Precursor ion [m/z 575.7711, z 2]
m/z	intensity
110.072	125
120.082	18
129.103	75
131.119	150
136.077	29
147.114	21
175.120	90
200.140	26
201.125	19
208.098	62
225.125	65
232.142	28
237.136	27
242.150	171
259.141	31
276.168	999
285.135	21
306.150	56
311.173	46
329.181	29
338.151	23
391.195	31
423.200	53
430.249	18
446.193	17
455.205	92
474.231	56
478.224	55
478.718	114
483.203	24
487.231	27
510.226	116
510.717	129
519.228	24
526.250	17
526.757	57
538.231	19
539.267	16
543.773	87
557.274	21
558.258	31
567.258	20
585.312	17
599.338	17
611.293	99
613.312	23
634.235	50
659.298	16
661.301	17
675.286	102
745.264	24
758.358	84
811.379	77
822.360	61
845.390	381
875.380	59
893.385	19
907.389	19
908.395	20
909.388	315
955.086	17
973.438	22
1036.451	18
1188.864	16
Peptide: IQSFHM[+15.9949]DTR [0.99]
Mods: oxidation on M6; Explained intensity: 77%; Bond coverage: 8 of 8; Protein match: Peptidoglycan recognition protein 3 (PGLYRP3, Q96LB9); Position in protein: 227-235; Organism: Homo sapiens; Order taken from the database: none
Annotated peaks:
110.072 H immonium
120.082 F immonium
175.120 y1+
225.125 b2-NH3+
242.150 b2+
259.141 y2-NH3+
276.168 y2+
285.135 int(FH)
306.150 y5-CH4SO++
311.173 b3-H2O+
329.181 b3+
338.151 y5++
391.195 y3+
423.200 y7-CH4SO++
446.193 y7-H2O++
455.205 y7++
474.231 y4-CH4SO+
487.231 y8-CH4SO++
510.226 y8-H2O++
510.717 y8-NH3++
519.228 y8++
538.231 y4+
543.773 precursor-CH4SO++
567.258 precursor-NH3++
585.312 a5+
611.293 y5-CH4SO+
613.312 b5+
675.286 y5+
758.358 y6-CH4SO+
811.379 b7-CH4SO+
822.360 y6+
845.390 y7-CH4SO+
875.380 b7+
909.388 y7+

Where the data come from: Biological source: Homo sapiens. Fragmented using HCD.